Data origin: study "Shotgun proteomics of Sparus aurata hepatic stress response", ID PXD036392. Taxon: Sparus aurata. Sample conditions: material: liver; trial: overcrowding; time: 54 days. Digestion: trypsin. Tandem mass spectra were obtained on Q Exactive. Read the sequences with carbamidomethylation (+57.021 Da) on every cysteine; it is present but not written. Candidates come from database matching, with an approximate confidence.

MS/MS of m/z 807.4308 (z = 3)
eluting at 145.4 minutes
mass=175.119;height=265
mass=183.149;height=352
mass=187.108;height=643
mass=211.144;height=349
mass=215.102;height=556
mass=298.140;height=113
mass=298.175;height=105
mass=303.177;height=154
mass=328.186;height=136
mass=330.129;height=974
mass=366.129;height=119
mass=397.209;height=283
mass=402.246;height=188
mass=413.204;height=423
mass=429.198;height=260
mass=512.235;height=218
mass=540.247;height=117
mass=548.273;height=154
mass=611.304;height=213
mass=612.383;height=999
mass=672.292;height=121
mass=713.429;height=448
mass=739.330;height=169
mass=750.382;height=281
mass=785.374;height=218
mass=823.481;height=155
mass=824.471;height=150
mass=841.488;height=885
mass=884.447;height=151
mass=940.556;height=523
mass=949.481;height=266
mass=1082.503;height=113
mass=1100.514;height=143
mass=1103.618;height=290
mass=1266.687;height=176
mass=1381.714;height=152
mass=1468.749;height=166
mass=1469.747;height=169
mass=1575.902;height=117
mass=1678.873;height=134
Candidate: DVDVLSLPLSDYYVQTPIVQR (prob. 99%)
Theoretical neutral mass: 2419.2635 Da
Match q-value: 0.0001
Protein match: Hexose-6-phosphate dehydrogenase/glucose 1-dehydrogenase (H6PD, A0A671WC99)
Protein positions: 436-456
Protein's organism: Sparus aurata
Observed mass: 2419.271 Da
What each peak is: 175.119 y1 | 183.149 internal LP-CO | 187.108 a2 | 211.144 internal LP | 215.102 b2 | 298.175 internal SLP | 303.177 y2 | 328.186 internal DVL | 330.129 b3 | 366.129 internal SDY | 402.246 y3 | 413.204 internal PLSD | 429.198 b4 | 611.304 b6-H2O | 612.383 y5 | 713.429 y6 | 739.330 internal PLSDYY | 823.481 y7-H2O | 841.488 y7 | 940.556 y8 | 1103.618 y9 | 1266.687 y10 | 1381.714 y11 | 1468.749 y12 | 1469.747 y12 isotope | 1678.873 y14